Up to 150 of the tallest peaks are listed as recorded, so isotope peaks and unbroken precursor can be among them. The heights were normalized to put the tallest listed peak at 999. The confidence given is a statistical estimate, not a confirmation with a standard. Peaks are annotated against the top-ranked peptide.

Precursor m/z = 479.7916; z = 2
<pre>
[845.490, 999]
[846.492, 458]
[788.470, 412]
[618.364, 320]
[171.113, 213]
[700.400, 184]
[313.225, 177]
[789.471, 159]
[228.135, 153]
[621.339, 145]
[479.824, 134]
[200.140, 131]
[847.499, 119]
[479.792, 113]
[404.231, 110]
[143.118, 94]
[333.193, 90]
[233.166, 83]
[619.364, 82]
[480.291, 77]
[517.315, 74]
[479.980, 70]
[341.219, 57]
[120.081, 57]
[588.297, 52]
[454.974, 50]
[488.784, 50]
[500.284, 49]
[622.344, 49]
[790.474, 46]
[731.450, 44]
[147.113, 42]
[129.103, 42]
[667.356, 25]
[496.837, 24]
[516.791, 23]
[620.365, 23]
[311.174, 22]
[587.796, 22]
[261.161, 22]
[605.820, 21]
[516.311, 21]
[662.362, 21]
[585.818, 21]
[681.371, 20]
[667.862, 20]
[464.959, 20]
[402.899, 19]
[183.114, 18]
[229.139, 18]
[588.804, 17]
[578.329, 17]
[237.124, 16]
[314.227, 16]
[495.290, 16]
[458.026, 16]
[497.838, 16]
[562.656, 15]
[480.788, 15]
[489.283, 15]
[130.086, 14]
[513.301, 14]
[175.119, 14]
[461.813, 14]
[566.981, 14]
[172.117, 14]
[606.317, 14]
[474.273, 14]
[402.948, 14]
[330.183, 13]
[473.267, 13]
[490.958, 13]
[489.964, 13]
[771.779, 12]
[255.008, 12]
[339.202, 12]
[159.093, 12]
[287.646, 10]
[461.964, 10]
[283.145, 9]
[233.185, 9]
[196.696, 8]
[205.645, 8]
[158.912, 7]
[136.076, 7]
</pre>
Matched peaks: 147.113: y1; 333.193: y2; 404.231: y3; 517.315: y4; 618.364: y5; 731.450: y6; 788.470: y7; 845.490: y8; 171.113: b2; 228.135: b3; 341.219: b4; 129.103: y1-H2O; 130.086: y1-NH3; 500.284: y4-NH3; 143.118: a2; 200.140: a3; 313.225: a4; 479.792: prec^2; 159.093: W immonium; 172.117: b2 M+1; 229.139: b3 M+1; 314.227: a4 M+1; 480.291: prec^2 M+1; 480.788: prec^2 M+2; 619.364: y5 M+1; 620.365: y5 M+2; 789.471: y7 M+1; 790.474: y7 M+2; 846.492: y8 M+1; 847.499: y8 M+2
Best match: IGGITIAWK, firm
Modified residues: none
Chemical formula: C46H75N11O11
Matched intensity: 73%
Bond coverage: 8 of 8
Residues the ladder does not order: none

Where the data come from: Taxon: Homo sapiens. Peptides were fragmented with HCD.